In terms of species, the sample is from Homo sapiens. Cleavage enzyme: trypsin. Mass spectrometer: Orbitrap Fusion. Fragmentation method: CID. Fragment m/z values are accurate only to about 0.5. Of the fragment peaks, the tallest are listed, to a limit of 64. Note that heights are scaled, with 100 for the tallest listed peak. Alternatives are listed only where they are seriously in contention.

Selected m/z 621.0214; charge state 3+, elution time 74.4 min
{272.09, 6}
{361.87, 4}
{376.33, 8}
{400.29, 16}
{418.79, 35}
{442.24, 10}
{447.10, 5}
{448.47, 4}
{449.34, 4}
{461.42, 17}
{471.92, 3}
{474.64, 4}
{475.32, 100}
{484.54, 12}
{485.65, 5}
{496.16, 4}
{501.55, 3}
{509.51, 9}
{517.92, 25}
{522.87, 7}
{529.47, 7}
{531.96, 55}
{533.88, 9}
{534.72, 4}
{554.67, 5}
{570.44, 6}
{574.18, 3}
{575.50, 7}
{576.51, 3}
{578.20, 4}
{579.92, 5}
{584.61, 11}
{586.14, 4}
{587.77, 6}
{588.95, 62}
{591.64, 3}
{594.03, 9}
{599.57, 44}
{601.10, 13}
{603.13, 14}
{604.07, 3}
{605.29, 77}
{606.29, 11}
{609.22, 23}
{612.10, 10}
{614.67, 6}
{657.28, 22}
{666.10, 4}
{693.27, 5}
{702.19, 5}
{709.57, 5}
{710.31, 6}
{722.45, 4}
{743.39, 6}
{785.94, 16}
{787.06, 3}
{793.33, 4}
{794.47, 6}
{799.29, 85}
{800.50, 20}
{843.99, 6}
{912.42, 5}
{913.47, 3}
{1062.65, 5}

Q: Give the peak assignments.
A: {"799.29": "y6", "912.42": "y7", "609.22": "b3", "418.79": "b5^2", "475.32": "b6^2", "1062.65": "b7", "531.96": "b7^2", "843.99": "b12^2", "272.09": "y2-H2O", "400.29": "y6^2 or y3-H2O", "913.47": "y7 13C"}

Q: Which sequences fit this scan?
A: (tmt)-ELHINLIPNK(ac)QDR, very high, 99%

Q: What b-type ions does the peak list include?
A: b3, b5, b6, b7 and b12.

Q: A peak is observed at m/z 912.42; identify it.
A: mz=912.42; ion=y7; description=the last 7 residues (IPNKQDR), charge 1+